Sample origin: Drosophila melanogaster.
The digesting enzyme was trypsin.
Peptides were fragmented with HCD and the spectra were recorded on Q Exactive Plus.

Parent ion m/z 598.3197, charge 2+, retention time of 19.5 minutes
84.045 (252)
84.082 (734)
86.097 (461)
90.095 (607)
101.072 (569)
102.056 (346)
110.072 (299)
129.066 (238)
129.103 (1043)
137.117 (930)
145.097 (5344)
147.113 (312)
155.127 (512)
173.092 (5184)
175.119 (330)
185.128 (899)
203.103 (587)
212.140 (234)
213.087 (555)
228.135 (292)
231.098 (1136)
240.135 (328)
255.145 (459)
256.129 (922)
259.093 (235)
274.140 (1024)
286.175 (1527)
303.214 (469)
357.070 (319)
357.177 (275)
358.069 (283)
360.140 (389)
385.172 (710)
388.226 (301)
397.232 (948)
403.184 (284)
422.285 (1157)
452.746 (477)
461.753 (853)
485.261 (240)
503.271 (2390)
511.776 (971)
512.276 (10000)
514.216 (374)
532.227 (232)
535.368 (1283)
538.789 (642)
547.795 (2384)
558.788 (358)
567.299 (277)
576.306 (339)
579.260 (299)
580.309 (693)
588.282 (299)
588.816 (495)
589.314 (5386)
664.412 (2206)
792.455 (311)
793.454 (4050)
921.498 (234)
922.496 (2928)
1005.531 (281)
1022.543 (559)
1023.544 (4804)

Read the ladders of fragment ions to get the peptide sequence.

The neutral mass is 1194.625 Da for the 2+ precursor at m/z 598.3197.

Stepping through the y ions from the C-terminus, beginning from water plus a proton (19.018):
y1 185.128: +166.110 = R(+10.01)
y2 286.175: +101.047 = T
y3 422.285: +136.110 = K(+8.01)
y4 535.368: +113.083 = L/I
y5 664.412: +129.044 = E
y6 793.454: +129.042 = E
y7 922.496: +129.042 = E
y8 1023.544: +101.048 = T
From the last y ion to the intact peptide (MH+): 172.09 = a gap consistent with A + T

From a start of one proton (1.007), the b ions read from the N-terminal end:
b2 173.092: +172.085 = a gap consistent with A + T
b3 274.140: +101.048 = T
b4 403.184: +129.044 = E
b5 532.227: +129.043 = E

So far the sequence reads [gap 172.085]TEEELK[Label:13C(6)15N(2)]TR[Label:13C(6)15N(4)], with masses in place of the unread parts. L stands for leucine or isoleucine, which have the same mass.

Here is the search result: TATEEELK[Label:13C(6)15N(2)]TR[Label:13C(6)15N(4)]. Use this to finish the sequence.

172.085 = TA (calculated 172.085)
Peptide mass: 1194.621 Da (calculated).

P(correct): 99%
Ion assignments: {"y8²⁺": 512.276, "prec-H2O²⁺": 589.314, "a2": 145.097, "b2": 173.092, "y8": 1023.544, "y6": 793.454, "y7": 922.496, "y8-H2O²⁺": 503.271, "y9²⁺": 547.795, "y5": 664.412, "y2": 286.175, "y4": 535.368, "y3": 422.285, "internal TE": 231.098, "b3": 274.140, "y6²⁺": 397.232, "b3-H2O": 256.129, "y1": 185.128, "y7²⁺": 461.753, "b4-H2O": 385.172, "y9-H2O²⁺": 538.789, "internal TE-CO": 203.103, "internal TE-H2O": 213.087, "y7-H2O²⁺": 452.746, "Imm-L/I": 86.097, "internal TEE": 360.140, "b5-H2O": 514.216, "Imm-E": 102.056, "y6-H2O²⁺": 388.226, "b4": 403.184, "y8-H2O": 1005.531, "Imm-E-H2O": 84.045, "internal EE": 259.093, "b5": 532.227}